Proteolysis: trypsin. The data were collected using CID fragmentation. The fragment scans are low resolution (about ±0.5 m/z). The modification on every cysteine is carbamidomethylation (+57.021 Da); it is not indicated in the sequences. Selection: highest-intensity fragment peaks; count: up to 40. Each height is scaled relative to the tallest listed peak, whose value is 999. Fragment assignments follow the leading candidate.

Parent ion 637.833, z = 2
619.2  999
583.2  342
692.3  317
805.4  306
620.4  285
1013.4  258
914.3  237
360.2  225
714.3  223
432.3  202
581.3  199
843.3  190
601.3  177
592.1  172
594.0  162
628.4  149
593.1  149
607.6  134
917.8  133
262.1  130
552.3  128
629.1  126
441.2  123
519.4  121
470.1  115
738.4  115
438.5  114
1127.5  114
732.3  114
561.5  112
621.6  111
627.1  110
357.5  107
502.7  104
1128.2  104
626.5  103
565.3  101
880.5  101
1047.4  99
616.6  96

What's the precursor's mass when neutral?
1273.651 Da, the result of (m/z minus 1.00728) times 2.

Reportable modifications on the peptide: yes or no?
Modifications to report: none.

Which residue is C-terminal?
It is lysine (K).

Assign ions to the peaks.
262.1: y2
432.3: y4
692.3: y6
805.4: y7
1047.4: y9
470.1: b5
583.2: b6
714.3: b7
843.3: b8
914.3: b9
1013.4: b10
565.3: b6-H2O

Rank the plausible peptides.
GGLELLMEAVDK - 90%

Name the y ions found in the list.
y2, y4, y6, y7 and y9.

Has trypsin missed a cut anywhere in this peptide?
There are none.